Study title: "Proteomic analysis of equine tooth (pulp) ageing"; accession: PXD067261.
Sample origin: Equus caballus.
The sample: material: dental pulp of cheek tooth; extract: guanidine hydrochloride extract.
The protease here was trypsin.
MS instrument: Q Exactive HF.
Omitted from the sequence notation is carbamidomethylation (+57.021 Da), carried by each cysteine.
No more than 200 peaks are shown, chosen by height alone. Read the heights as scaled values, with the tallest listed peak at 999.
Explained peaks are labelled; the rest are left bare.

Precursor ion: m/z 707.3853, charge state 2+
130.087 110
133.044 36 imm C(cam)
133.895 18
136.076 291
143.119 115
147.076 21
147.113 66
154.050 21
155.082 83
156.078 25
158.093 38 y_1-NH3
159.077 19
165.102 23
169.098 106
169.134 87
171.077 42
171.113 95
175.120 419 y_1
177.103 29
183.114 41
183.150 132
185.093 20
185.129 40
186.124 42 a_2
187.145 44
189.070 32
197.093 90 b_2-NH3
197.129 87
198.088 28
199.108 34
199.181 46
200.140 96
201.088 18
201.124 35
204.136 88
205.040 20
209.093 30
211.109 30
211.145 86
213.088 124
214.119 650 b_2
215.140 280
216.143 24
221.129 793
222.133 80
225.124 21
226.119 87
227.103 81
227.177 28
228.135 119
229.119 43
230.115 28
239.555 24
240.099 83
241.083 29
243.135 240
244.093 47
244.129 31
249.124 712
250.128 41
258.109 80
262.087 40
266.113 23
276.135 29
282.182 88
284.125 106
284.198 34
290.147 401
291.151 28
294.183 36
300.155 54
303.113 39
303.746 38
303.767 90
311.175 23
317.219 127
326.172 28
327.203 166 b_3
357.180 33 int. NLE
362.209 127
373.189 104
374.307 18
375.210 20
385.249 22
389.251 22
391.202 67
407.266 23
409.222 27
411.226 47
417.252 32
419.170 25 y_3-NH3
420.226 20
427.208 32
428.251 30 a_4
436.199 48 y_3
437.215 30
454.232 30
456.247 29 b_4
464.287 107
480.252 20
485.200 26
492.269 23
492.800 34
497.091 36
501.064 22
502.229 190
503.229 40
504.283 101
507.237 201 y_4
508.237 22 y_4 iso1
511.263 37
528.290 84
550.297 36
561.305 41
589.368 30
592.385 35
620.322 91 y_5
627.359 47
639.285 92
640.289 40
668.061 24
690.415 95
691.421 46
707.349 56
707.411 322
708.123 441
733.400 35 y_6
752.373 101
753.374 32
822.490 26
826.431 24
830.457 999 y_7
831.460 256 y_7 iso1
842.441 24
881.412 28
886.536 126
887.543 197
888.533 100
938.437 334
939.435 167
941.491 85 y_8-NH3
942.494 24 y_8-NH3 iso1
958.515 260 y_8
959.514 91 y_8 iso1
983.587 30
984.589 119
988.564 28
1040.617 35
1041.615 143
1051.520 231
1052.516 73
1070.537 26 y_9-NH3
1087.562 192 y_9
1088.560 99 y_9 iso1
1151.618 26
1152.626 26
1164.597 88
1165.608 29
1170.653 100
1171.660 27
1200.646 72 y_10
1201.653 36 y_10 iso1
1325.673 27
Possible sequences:
#1 VNLEQPLIATCR (99%)
Modified residues: only the fixed ones
Formula: C60H104N18O19S
Calculated monoisotopic mass: 1412.7446 Da
Precursor mass error: +8.1 ppm
Matched intensity: 27%
Backbone bonds with an ion: 9 of 11
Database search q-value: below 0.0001
Source protein: Sulfurtransferase (TST, F6ULU1)
Protein's organism: Equus caballus
Residues whose order the peaks leave open: V1-N2, T10-C11
Further peaks fit a co-eluting peptide: TFIIGELHPDDR, 2+, precursor 706.86. Ions: b_2 249.124, y_2 290.147, b_3 362.209, y_4 502.229, y_5 639.285, y_6 752.373, y_7 881.412, y_8 938.437, y_9 1051.520, y_10 1164.597